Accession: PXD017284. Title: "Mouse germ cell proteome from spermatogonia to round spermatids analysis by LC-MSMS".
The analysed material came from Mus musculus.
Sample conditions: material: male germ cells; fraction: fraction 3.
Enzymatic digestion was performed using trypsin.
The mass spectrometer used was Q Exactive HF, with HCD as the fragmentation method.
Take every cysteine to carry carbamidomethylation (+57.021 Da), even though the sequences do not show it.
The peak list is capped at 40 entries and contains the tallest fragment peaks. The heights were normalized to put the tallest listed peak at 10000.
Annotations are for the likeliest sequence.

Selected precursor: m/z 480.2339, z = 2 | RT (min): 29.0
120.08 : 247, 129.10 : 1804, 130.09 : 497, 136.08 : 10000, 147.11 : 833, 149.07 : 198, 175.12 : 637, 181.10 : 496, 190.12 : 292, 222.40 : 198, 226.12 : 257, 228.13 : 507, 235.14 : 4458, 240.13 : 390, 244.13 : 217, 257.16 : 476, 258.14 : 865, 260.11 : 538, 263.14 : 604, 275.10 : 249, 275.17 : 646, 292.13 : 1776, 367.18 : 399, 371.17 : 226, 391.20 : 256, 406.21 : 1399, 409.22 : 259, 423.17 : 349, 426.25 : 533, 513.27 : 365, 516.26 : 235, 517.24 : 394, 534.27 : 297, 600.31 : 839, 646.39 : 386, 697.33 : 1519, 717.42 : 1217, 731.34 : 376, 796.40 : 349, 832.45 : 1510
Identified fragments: 147.11 y1; 275.17 y2; 406.21 y3; 534.27 y4; 697.33 y5; 796.40 y6; 263.14 b2; 129.10 y1-H2O; 130.09 y1-NH3; 257.16 y2-H2O; 258.14 y2-NH3; 516.26 y4-H2O; 517.24 y4-NH3; 235.14 a2; 260.11 internal QM; 292.13 internal YQ; 391.20 internal VYQ; 423.17 internal YQM; 136.08 immonium Y
Interpretation: YVYQMQK
ID confidence: near certain, 99%
Other contenders: none close
Modifications: none
Formula: C44H66N10O12S
Calculated monoisotopic mass: 958.4582 Da
Backbone bonds with an ion: 6 of 6
Source protein: Mis18-binding protein 1 (Mis18bp1, Q80WQ8)
Position in protein: 922-928
Protein's organism: Mus musculus
Neutral mass: 958.453 Da